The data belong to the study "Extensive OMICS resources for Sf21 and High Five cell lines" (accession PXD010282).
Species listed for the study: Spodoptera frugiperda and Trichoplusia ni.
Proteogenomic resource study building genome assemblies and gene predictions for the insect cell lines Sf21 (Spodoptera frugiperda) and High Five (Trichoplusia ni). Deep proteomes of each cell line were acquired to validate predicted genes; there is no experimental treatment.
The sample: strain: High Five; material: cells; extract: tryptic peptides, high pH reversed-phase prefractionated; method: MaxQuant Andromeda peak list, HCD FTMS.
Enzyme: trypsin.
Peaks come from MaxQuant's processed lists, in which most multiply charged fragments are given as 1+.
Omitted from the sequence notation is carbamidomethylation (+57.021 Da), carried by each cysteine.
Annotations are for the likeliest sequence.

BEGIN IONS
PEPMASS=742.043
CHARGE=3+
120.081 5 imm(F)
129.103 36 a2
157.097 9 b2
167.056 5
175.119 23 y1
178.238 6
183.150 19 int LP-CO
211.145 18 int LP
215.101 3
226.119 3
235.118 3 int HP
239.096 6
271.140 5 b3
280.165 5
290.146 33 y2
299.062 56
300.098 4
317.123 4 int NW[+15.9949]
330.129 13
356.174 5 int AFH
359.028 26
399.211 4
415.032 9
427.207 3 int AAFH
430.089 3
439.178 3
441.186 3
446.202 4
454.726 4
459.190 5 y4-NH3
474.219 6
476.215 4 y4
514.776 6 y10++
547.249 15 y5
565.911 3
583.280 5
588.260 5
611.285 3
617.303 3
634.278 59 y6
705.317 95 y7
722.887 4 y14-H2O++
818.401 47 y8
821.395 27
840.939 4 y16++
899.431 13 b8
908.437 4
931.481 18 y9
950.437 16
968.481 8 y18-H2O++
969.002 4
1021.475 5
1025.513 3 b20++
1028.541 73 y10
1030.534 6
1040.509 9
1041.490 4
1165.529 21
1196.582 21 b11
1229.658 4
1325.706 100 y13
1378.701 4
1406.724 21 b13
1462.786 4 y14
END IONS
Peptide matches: {"GVNW[+15.9949]AAFHPSLPLIASAADDR": 0.75}